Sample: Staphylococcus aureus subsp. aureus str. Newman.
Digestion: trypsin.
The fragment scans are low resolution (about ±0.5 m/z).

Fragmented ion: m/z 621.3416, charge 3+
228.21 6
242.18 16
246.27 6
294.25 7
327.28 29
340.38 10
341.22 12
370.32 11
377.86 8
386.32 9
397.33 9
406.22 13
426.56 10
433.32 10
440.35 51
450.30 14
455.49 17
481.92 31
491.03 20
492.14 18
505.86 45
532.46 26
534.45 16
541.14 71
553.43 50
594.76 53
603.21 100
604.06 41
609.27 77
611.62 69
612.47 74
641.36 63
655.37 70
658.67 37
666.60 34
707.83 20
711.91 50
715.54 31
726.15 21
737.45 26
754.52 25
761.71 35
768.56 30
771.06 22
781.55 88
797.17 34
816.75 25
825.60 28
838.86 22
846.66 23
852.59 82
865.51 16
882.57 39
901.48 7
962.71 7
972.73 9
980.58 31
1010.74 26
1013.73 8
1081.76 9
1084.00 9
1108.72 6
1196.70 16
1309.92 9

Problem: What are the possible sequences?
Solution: {"VLQNGELQQADILIDGK[Label:13C(6)15N(2)]": "99%"}

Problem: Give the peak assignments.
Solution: [(781.55, "y7"), (852.59, "y8"), (541.14, "b10^2"), (655.37, "b12^2"), (611.62, "y11^2"), (641.36, "b6"), (440.35, "y4"), (711.91, "b13^2"), (553.43, "y5"), (505.86, "b9^2"), (882.57, "b8"), (761.71, "y14^2"), (666.60, "y6"), (980.58, "y9"), (768.56, "b14^2"), (327.28, "y3"), (825.60, "y15^2"), (737.45, "b7-17"), (1010.74, "b9"), (532.46, "b10-18^2"), (754.52, "b7"), (491.03, "y9^2"), (455.49, "b4"), (865.51, "b8-17"), (1196.70, "b11"), (341.22, "b3"), (1081.76, "b10"), (377.86, "b7^2"), (962.71, "y9-18"), (228.21, "b4^2"), (1108.72, "y10")]

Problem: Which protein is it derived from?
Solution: Dihydroorotase (pyrC, P65905), residues 9 to 25.

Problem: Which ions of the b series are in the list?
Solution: b3, b4, b6, b7, b8, b9, b10, b11, b12, b13 and b14.

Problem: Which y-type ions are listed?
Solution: y3, y4, y5, y6, y7, y8, y9, y10, y11, y14 and y15.

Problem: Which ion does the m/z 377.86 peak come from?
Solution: For m/z 377.86, the assignment is b7^2: the first 7 residues (VLQNGEL), charge 2+.